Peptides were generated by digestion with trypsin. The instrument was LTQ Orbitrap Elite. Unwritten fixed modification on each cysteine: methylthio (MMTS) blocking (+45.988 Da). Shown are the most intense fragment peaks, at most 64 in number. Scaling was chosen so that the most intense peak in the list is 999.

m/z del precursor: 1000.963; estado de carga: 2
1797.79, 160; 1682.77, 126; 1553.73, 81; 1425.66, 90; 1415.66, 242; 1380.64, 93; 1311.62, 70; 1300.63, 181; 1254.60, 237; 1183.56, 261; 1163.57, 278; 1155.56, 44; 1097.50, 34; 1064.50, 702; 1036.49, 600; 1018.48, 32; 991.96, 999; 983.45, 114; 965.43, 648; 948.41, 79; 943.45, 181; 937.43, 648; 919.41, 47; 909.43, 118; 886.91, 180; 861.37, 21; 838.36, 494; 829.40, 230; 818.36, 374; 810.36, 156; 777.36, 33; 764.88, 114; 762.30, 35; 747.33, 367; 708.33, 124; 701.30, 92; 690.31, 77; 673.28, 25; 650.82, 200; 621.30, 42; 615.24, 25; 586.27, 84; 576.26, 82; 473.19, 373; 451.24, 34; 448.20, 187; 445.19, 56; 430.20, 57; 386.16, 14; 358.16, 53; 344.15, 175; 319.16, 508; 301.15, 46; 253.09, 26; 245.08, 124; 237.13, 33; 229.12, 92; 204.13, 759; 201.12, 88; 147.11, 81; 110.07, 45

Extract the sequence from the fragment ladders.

Neutral precursor mass: 1999.911 Da, from m/z 1000.963 at charge 2+.

From the C-terminus, the y series, with water plus one proton (19.018) as its origin:
y1 147.11: +128.09 = K
y2 204.13: +57.02 = G
y3 319.16: +115.03 = a mass that would fit D
y4 448.20: +129.04 = E
y5 576.26: +128.06 = Q
y6 690.31: +114.05 = N
y7 747.33: +57.02 = G
y8 818.36: +71.03 = A
y9 965.43: +147.07 = F
y10 1064.50: +99.07 = V
y11 1163.57: +99.07 = V
y12 1300.63: +137.06 = H
y13 1415.66: +115.03 = D
Intact peptide (MH+) less the final y ion: 585.26 = an unassigned stretch

b-ion ladder, read starting at the N-terminus, from a single proton (1.007):
b2 229.12: +228.11 = possibly D + L/I, or E + V, or M + P (order not shown)
b3 344.15: +115.03 = D
b4 473.19: +129.04 = E
b5 586.27: +113.08 = L/I
b6 701.30: +115.03 = D
b7 838.36: +137.06 = H
b8 937.43: +99.07 = V
b9 1036.49: +99.06 = V
b10 1183.56: +147.07 = F
b11 1254.60: +71.04 = A
b12 1311.62: +57.02 = G
b13 1425.66: +114.04 = N
b14 1553.73: +128.07 = Q
b15 1682.77: +129.04 = E
b16 1797.79: +115.02 = a mass that would fit D
Delta (MH+ - H2O - last b): 185.12 = possibly G + K (order not shown)

From these steps alone: <gap 228.11>DELDHVVFAGNQE<gap 115.02>GK. Read L as L or I.

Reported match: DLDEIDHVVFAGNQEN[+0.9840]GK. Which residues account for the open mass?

228.11 Da is DL, whose residues add up to 228.111.
115.02 Da is N[+0.9840], whose residues add up to 115.027.
Peptide mass: 1999.912 Da (calculated).

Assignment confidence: almost certain
Peaks accounted for: 147.11 = y1+, 204.13 = y2+, 319.16 = y3+, 448.20 = y4+, 576.26 = y5+, 690.31 = y6+, 747.33 = y7+, 818.36 = y8+, 965.43 = y9+, 1064.50 = y10+, 1163.57 = y11+, 1300.63 = y12+, 650.82 = y12++, 1415.66 = y13+, 708.33 = y13++, 764.88 = y14++, 829.40 = y15++, 886.91 = y16++, 943.45 = y17++, 229.12 = b2+, 344.15 = b3+, 473.19 = b4+, 586.27 = b5+, 701.30 = b6+, 838.36 = b7+, 937.43 = b8+, 1036.49 = b9+, 1183.56 = b10+, 1254.60 = b11+, 1311.62 = b12+, 1425.66 = b13+, 1553.73 = b14+, 777.36 = b14++, 1682.77 = b15+, 1797.79 = b16+, 301.15 = y3-H2O+, 430.20 = y4-H2O+, 673.28 = y6-NH3+, 948.41 = y9-NH3+, 919.41 = b8-H2O+, 1018.48 = b9-H2O+, 201.12 = a2+, 445.19 = a4+, 810.36 = a7+, 909.43 = a8+, 1155.56 = a10+, 991.96 = p-H2O++, 237.13 = int(HV), 245.08 = int(DE), 253.09 = int(DH), 358.16 = int(LDE), 110.07 = H immonium